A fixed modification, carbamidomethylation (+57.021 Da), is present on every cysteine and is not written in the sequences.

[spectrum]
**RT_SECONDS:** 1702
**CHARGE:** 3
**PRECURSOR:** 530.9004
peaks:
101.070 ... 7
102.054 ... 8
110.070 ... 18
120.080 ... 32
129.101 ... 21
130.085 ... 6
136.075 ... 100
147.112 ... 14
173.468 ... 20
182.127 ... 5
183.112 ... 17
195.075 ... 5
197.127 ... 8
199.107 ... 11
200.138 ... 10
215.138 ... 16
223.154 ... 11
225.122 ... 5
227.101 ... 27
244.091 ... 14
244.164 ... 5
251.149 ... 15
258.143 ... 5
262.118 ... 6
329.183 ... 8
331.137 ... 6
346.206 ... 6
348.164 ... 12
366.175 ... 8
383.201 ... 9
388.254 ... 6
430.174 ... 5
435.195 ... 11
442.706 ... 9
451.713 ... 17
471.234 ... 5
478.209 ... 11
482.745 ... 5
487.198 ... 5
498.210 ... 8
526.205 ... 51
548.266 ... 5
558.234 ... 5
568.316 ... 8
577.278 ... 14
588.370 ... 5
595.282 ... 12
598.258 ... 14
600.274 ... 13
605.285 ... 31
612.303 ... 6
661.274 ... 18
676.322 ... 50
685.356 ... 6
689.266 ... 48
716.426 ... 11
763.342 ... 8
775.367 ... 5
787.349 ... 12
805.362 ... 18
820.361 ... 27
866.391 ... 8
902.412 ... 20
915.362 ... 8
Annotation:
- y1 +K, 147.112
- y3 +QA, 346.206
- y5 +SD, 548.266
- y6 +G, 605.285
- y7 +A, 676.322
- y8 +E, 805.362
- y9 +P, 902.412
- y9^2+, 451.713
- b2 +HI, 251.149
- b3 +D, 366.175
- b4 +C, 526.205
- b5 +Y, 689.266
- b7 +PE, 915.362
- y1-H2O, 129.101
- y1-NH3, 130.085
- y2-H2O, 200.138
- y3-NH3, 329.183
- y8-H2O, 787.349
- y9-H2O^2+, 442.706
- b3-H2O, 348.164
- a2, 223.154
- a4, 498.210
- a5, 661.274
- int(PE-CO), 199.107
- int(PE), 227.101
- int(DQ), 244.091
- immonium Q, 101.070
- immonium E, 102.054
- immonium H, 110.070
- immonium Y, 136.075
Ranked matches:
* HIDCYPEAGSDQAK (prob. 99%)
PTMs: only the fixed ones
Monoisotopic mass: 1589.6780 Da
Precursor mass error: +0.8 ppm
Share of listed intensity explained: 64%
Cleavages seen: 10 of 13
Protein match: alpha-glucosidase (ROHU_027176, A0A498MAV4)
Residues: 922-935

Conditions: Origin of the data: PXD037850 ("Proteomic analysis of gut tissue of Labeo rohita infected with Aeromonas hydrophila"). The sample under study is from Labeo rohita. Recorded for this sample: material: intestine tissue; treatment: vehicle (PBS injection); time: 48 hours post infection. Digestion was done with trypsin. These are HCD spectra acquired on Orbitrap Fusion.